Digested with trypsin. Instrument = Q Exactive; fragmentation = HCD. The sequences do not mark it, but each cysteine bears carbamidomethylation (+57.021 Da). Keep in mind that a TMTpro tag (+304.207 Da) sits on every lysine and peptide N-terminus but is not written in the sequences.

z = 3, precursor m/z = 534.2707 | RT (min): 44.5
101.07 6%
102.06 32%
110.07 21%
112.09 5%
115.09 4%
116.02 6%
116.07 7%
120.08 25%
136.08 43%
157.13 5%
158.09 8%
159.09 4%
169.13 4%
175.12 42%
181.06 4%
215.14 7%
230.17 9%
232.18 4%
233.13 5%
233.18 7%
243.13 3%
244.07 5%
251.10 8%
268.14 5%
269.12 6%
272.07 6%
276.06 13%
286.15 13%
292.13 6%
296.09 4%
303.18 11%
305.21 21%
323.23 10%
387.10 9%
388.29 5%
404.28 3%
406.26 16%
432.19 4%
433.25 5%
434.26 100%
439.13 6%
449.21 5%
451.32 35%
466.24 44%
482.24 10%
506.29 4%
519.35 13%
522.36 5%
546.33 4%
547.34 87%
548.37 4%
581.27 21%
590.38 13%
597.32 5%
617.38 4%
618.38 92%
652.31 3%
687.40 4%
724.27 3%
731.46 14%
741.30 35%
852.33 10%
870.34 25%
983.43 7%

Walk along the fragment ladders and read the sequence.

Converting the precursor at m/z 534.2707 (3+) to neutral mass gives 1599.790 Da.

Starting from water plus a proton (19.018), the y series reads from the C-terminus:
y1 175.12: +156.10 = R
y2 303.18: +128.06 = Q
y3 466.24: +163.06 = Y
y4 581.27: +115.03 = D
y5 741.30: +160.03 = C(+57.02)
y6 870.34: +129.04 = E
y7 983.43: +113.09 = L/I
Gap from the last y ion to MH+: 617.37 = a stretch of undetermined residues

Take a proton (1.007) as the start and read the b series from the N-terminus:
b1 434.26: +433.25 = E with the terminal +304.21
b2 547.34: +113.08 = L/I
b3 618.38: +71.04 = A
b4 731.46: +113.08 = L/I

So the match is ELALECDYQR, and its mass works out to 1599.789 Da. These steps cannot tell L from I.

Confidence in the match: confident
Ion assignments:
175.12 → y1+
303.18 → y2+
466.24 → y3+
581.27 → y4+
741.30 → y5+
870.34 → y6+
983.43 → y7+
434.26 → b1+
547.34 → b2+
618.38 → b3+
731.46 → b4+
158.09 → y1-NH3+
286.15 → y2-NH3+
449.21 → y3-NH3+
724.27 → y5-NH3+
852.33 → y6-H2O+
406.26 → a1+
519.35 → a2+
590.38 → a3+
215.14 → internal-LE-CO
243.13 → internal-LE
276.06 → internal-CD
292.13 → internal-YQ
439.13 → internal-CDY
101.07 → Imm-Q
102.06 → Imm-E
112.09 → Imm-R-NH3
136.08 → Imm-Y
305.21 → intact tag